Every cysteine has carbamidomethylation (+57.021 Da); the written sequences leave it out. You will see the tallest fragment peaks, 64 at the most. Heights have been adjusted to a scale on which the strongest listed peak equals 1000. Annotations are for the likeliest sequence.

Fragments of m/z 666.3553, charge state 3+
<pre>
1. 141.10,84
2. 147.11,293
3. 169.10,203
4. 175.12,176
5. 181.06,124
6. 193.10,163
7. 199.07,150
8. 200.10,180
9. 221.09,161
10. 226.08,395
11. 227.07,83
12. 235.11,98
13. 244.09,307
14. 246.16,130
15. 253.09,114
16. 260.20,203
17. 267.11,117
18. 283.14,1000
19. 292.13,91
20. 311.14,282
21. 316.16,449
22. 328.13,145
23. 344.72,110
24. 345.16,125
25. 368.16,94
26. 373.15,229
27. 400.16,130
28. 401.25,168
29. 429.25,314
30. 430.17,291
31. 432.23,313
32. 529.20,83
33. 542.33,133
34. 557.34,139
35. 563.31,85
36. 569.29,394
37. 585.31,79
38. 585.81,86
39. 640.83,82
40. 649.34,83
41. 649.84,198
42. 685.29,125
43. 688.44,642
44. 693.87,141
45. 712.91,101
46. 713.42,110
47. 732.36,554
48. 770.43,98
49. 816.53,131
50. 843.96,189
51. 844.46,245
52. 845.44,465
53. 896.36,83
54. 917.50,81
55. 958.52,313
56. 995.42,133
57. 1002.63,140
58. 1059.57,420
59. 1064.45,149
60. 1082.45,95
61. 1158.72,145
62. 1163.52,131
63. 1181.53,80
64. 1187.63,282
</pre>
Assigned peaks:
  147.11 y1 +K
  260.20 y2 +L
  688.44 y6
  344.72 y6++
  816.53 y7 +K
  1002.63 y9 +SV
  1158.72 y11 +GV
  712.91 y13++ +HE
  770.43 y14++ +D
  843.96 y15++ +F
  917.50 y16++ +F
  311.14 b2 +YF
  896.36 b7
  995.42 b8 +V
  1082.45 b9 +S
  1181.53 b10 +V
  1064.45 b9-H2O
  1163.52 b10-H2O
  283.14 a2
  316.16 int(PAF)
  400.16 int(FDH)
  429.25 int(PAFL)
  529.20 int(FDHE)
  542.33 int(PAFLL)
  713.42 y13++ isotope
  844.46 y15++ isotope
Best candidate: YFFDHEGVSVKPAFLLK (confidence 0.99)
Molecular formula: C98H141N21O24 | Share of listed intensity explained: 43% | Bonds covered: 12 of 16 | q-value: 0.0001 | From protein: TldD/PmbA family (COPRO5265_1275, B5Y9Y1) | Position in protein: 277-293 | Neutral mass: 1996.044 Da
Likely co-fragmented peptide: ENFGYAQQTLLYHWAR, charge 3, m/z 666.33; its peaks: y1 175.12, b2 244.09, y2 246.16, y3 432.23, y4 569.29, y5 732.36, y6 845.44, y7 958.52, y8 1059.57, y9 1187.63

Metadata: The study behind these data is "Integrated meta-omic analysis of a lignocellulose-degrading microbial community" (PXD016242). Conditions of this sample: organism: SEM1b microbial consortium (Ruminiclostridium thermocellum, Coprothermobacter proteolyticus, Methanothermobacter thermautotrophicus and others); material: cells from culture; medium: spruce cellulose medium; time: 18 h. The protein sample was treated with trypsin for digestion. Spectra were recorded on Q Exactive using HCD fragmentation.